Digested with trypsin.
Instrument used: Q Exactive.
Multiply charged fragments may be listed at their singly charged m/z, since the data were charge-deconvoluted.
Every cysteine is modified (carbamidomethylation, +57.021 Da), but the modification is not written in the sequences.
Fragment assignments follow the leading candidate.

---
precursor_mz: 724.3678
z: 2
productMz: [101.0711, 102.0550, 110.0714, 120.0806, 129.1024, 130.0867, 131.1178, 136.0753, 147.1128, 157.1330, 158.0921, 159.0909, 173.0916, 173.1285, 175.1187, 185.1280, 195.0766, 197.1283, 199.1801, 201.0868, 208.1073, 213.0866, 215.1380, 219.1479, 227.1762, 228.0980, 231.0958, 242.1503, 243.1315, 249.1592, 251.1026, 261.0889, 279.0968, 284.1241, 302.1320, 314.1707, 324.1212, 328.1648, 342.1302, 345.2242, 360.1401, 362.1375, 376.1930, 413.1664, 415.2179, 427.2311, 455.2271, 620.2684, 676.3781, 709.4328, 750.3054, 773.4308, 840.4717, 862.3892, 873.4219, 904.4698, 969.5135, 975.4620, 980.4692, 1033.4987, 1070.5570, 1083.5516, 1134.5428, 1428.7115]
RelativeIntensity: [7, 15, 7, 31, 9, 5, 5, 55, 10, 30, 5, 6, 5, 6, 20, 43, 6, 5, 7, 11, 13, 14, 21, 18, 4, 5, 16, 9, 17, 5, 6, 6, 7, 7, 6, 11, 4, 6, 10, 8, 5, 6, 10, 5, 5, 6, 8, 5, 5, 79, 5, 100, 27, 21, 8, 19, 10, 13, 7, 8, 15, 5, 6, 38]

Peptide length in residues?
13 amino acid residues.

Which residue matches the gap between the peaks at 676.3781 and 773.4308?
Gap 97.0527: proline (P), residue mass 97.0528.

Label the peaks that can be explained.
y1 +R	175.12
y3 +GL	345.22
y6 +ALM[Oxidation]	676.38
y7 +P	773.43
y8 +M	904.47
b2 +LA	185.13
b3 +E	314.17
b4 +T	415.22
y1-17	158.09
y7-64	709.43
y8-64	840.47
y9-64	969.51
y10-64	1070.56
a2	157.13
AET-18 internal	284.12
AET internal	302.13
ETE-18 internal	342.13
ETE internal	360.14
TEM internal	362.14
immonium E	102.06

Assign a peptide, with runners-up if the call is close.
1. LAETEMPALM[Oxidation]GLR (prob. 99%)

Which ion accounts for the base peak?
Identity of m/z 773.4308: y7 - the last 7 residues (PALMGLR), charge 1+.

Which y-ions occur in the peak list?
y1, y3, y6, y7 and y8.